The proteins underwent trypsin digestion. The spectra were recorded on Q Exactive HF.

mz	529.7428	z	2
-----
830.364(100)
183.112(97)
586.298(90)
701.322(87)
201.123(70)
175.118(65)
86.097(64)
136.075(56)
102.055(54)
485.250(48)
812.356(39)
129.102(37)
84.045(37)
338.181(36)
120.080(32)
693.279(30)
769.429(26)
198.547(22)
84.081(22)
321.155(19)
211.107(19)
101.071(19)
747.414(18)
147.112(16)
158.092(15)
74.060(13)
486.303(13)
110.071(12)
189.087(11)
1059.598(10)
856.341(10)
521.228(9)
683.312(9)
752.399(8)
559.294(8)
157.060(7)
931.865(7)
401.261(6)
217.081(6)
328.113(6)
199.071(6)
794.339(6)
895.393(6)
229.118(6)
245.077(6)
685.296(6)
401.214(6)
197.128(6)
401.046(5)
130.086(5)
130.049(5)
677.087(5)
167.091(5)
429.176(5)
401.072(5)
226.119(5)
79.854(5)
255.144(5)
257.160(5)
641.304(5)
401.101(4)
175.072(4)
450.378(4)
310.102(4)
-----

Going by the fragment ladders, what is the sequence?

Neutral precursor mass: 1057.471 Da, from m/z 529.7428 at charge 2+.

y ions read from the C-terminal end; the starting point is water plus a proton (19.018):
y1 175.118: +156.100 = R
y2 338.181: +163.063 = Y
y3 485.250: +147.069 = F
y4 586.298: +101.048 = T
y5 701.322: +115.024 = D
y6 830.364: +129.042 = E
The whole peptide (MH+) lies 228.11 above the last y ion, matching a gap that could be D + L/I, or E + V

That gives [gap 228.11]EDTFYR; these steps do not settle the rest.

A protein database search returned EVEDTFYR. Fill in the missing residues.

EV accounts for the 228.11 gap (calc. 228.111).
Total: 1057.472 Da calculated, 1057.471 Da from the precursor.

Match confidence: 99%
What each peak is: 175.118 -> y1 +R, 338.181 -> y2 +Y, 485.250 -> y3 +F, 586.298 -> y4 +T, 701.322 -> y5 +D, 830.364 -> y6 +E, 229.118 -> b2 +EV, 158.092 -> y1-NH3, 321.155 -> y2-NH3, 683.312 -> y5-H2O, 812.356 -> y6-H2O, 211.107 -> b2-H2O, 102.055 -> a1, 201.123 -> a2, 521.228 -> parent-NH3^2, 189.087 -> int(DT-CO), 199.071 -> int(DT-H2O), 217.081 -> int(DT), 245.077 -> int(ED), 74.060 -> imm T, 84.045 -> imm E-H2O, 120.080 -> imm F, 136.075 -> imm Y